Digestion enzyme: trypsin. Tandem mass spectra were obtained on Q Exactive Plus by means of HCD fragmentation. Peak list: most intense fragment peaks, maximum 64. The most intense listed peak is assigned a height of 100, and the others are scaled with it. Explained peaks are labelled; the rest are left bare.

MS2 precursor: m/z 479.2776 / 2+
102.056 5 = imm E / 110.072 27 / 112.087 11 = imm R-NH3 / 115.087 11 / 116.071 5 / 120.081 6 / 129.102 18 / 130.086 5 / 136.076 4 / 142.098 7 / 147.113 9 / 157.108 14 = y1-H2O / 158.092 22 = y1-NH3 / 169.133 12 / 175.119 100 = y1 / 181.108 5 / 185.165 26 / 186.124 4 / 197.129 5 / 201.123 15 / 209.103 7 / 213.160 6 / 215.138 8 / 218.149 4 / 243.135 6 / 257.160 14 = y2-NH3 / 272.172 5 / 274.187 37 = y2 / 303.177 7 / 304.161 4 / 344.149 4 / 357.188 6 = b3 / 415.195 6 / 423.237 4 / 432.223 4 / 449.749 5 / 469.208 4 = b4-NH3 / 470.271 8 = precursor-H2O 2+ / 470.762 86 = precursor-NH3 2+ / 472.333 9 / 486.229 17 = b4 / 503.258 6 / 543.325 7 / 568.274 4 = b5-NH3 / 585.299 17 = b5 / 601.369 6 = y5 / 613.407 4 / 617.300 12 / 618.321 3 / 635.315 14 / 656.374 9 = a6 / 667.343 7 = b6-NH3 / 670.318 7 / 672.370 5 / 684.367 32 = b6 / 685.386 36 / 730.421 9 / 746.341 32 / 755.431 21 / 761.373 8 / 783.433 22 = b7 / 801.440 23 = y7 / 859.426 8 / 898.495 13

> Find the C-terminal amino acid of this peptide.
It is arginine (R).

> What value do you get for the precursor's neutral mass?
Neutral mass: 956.541 Da; formula: (m/z − 1.00728) × 2.

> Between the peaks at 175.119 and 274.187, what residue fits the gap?
Taking the difference yields 99.068, in agreement with valine (V), residue mass 99.068.

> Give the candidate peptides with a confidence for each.
RAEEVVVR - very high, 99%
Probably co-isolated: VLENAEGAR, charge 2, m/z 479.75; its peaks: b2 = 213.160, y3 = 303.177, y4 = 432.223, y5 = 503.258, y6 = 617.300, y7 = 746.341, y8 = 859.426